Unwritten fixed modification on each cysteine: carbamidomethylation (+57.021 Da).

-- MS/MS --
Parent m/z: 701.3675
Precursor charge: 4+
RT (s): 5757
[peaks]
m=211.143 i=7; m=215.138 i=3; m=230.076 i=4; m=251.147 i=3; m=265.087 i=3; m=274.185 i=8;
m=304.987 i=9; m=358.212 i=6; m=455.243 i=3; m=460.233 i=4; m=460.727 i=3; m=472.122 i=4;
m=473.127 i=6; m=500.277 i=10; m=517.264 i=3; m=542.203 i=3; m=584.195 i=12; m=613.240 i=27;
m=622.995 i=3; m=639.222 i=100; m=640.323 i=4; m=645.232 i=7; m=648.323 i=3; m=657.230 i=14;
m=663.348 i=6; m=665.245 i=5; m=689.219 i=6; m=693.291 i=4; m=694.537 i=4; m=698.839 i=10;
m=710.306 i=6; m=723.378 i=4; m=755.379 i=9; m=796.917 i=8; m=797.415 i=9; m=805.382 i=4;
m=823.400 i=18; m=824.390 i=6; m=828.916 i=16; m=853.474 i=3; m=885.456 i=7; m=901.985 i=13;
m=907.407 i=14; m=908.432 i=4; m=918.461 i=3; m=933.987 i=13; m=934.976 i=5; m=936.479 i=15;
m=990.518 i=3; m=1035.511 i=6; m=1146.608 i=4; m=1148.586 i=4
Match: DNTIEHLLPLFLTM[Oxidation]LKDEYPEVR 0.99
Formula: C127H200N30O39S; Monoisotopic mass: 2801.4310 Da; Precursor mass error: +3.5 ppm; Intensity explained: 47%; Bonds covered: 15 of 22; Measured neutral mass: 2801.441 Da; Residues the ladder does not order: D1-N2, T3-H6, D17-E18, P20-E21, V22-R23
Marked peaks: 274.185 [y2], 500.277 [y4], 663.348 [y5], 907.407 [y7], 1035.511 [y8], 1148.586 [y9], 648.323 [y10 2+], 698.839 [y11 2+], 755.379 [y12 2+], 828.916 [y13 2+], 885.456 [y14 2+], 933.987 [y15 2+], 622.995 [y15 3+], 990.518 [y16 2+], 230.076 [b2], 710.306 [b6], 823.400 [b7], 936.479 [b8], 517.264 [b9 2+], 1146.608 [b10], 723.378 [y12-CH4SO 2+], 796.917 [y13-CH4SO 2+], 901.985 [y15-CH4SO 2+], 693.291 [b6-NH3], 805.382 [b7-H2O], 918.461 [b8-H2O], 460.233 [b8-NH3 2+], 358.212 [internal PLF], 797.415 [y13-CH4SO 2+ isotope]

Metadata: Digestion was done with trypsin. Instrument: Q Exactive HF-X, HCD.